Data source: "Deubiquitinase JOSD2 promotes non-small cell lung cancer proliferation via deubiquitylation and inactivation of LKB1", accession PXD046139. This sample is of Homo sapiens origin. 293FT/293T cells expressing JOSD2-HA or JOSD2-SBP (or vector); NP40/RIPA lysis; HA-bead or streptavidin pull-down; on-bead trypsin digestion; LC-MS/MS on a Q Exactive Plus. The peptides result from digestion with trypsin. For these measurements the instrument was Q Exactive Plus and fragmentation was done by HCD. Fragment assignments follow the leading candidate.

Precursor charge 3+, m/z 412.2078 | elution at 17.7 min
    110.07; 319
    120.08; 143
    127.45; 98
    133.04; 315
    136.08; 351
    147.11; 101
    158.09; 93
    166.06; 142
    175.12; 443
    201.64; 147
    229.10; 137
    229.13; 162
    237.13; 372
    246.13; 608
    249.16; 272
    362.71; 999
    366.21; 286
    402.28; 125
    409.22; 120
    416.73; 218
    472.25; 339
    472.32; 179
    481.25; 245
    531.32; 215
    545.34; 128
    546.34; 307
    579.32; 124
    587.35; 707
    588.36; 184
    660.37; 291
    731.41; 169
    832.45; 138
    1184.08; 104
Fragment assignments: y1 +R at 175.12; y3 +VK at 402.28; y3++ at 201.64; y4 +E at 531.32; y5 +E at 660.37; y6 +A at 731.41; y6++ at 366.21; y7 +T at 832.45; y7++ at 416.73; y8++ +E at 481.25; y1-NH3 at 158.09; y8-H2O++ at 472.25; a1 at 133.04; a2 at 246.13
Top hit: C[+57.0215]LETAEEVKR (0.99)
Mods: carbamidomethylation on C1
Elemental formula: C50H87N15O19S
Calculated monoisotopic mass: 1233.6023 Da
Error: -0.6 ppm
Matched intensity: 42%
Bonds covered: 7 of 9
Protein's organism: Homo sapiens
Observed mass: 1233.602 Da
Termini: one end was not made by the enzyme